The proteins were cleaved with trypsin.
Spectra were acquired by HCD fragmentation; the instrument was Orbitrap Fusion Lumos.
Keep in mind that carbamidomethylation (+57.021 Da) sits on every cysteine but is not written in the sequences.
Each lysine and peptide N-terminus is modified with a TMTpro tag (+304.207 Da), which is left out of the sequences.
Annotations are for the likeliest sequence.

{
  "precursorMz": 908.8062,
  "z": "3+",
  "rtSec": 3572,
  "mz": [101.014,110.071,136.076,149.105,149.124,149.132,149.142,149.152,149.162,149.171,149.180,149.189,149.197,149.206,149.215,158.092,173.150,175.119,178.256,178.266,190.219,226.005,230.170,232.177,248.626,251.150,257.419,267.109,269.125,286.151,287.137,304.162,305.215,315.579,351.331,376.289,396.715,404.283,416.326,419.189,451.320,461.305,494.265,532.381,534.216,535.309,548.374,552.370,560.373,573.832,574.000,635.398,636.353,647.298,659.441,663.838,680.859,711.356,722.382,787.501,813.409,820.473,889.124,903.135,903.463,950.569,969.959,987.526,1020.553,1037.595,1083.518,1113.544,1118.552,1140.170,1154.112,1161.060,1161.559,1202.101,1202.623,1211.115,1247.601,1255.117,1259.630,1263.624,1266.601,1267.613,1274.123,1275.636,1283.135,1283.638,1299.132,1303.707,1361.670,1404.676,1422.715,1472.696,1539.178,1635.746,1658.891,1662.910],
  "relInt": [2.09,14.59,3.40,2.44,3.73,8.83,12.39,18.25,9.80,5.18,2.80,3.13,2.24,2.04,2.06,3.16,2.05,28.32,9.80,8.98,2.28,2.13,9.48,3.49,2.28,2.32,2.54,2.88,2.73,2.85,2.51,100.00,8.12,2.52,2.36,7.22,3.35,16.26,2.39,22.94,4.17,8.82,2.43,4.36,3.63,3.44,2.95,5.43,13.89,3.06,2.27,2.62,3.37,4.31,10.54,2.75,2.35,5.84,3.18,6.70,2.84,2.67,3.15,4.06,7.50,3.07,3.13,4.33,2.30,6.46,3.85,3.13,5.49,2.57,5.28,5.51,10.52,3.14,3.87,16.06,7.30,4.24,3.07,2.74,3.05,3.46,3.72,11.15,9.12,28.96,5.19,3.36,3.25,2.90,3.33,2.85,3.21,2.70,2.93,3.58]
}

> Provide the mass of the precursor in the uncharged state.
2723.397 Da; that is (m/z − 1.00728) times 3.

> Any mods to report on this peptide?
No modifications to list.

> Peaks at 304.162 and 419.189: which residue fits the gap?
The interval measures 115.027 and matches aspartate (D), residue mass 115.027.

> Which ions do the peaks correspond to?
304.162 (y2), 175.119 (y1), 419.189 (y3), 404.283 (b1), 1211.115 (b19++), 110.071 (immonium H), 560.373 (b3), 1275.636 (b20++), 659.441 (b4), 1161.559 (y20++ 13C), 461.305 (b2), 305.215 (intact tag), 903.463 (precursor-NH3+++ 13C), 376.289 (a1), 787.501 (b5), 1037.595 (b7), 711.356 (y12++), 1161.060 (y20++), 532.381 (a3), 987.526 (y8), 647.298 (y5), 903.135 (precursor-NH3+++), 534.216 (y4), 136.076 (immonium Y), 1303.707 (b9), 722.382 (b11-H2O++), 158.092 (y1-NH3), 950.569 (b6), 1404.676 (y12-NH3), 267.109 (int(HE)), 286.151 (y2-H2O), 1263.624 (y10), 287.137 (y2-NH3), 494.265 (y8++), 680.859 (b10++)

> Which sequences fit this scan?
VGVVQYSHEGTFEAIRLDDER
Match probability: 99%

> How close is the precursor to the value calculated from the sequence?
Theoretical m/z = 908.8019, thus error = +4.7 ppm.

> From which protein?
Collagen alpha-2(VI) chain (Col6a2, Q02788), residues 675 to 695.